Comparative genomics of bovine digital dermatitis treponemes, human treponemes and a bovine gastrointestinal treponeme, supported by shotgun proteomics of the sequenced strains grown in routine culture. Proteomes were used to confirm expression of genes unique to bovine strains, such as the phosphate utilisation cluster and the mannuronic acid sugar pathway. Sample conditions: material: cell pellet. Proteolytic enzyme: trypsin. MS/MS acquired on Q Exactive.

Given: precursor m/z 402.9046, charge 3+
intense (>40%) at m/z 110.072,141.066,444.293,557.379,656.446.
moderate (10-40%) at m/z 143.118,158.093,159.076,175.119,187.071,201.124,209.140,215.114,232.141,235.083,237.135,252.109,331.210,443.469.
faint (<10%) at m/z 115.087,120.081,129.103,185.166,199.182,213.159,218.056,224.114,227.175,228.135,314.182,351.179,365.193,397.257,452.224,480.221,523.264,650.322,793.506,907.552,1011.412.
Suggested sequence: ADINHVILVGR, 0.99
Formula: C53H91N17O15 | Calculated mass: 1205.6881 Da | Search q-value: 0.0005 | Protein match: Single-stranded DNA-binding protein (HMPREF9195_01977, A0AA87NPZ1) | Precursor neutral mass: 1205.692 Da | Order not fixed by the main ion series: A1-D2
Fragment ions: 557.38 y5 | 110.07 immonium H | 656.45 y6 | 444.29 y4 | 331.21 y3 | 252.11 int NH | 232.14 y2 | 175.12 y1 | 159.08 a2 | 215.11 y2-17 | 187.07 b2 | 158.09 y1-17 | 237.14 int HV | 209.14 int HV-28 | 365.19 int INH | 907.55 y8 | 314.18 y3-17 | 793.51 y7 | 227.18 int IL | 185.17 int VI-28 | 397.26 y7^2 | 351.18 int NHV | 224.11 int NH-28 | 480.22 int DINH | 199.18 int IL-28 | 650.32 b6 | 213.16 int VI | 228.14 int IN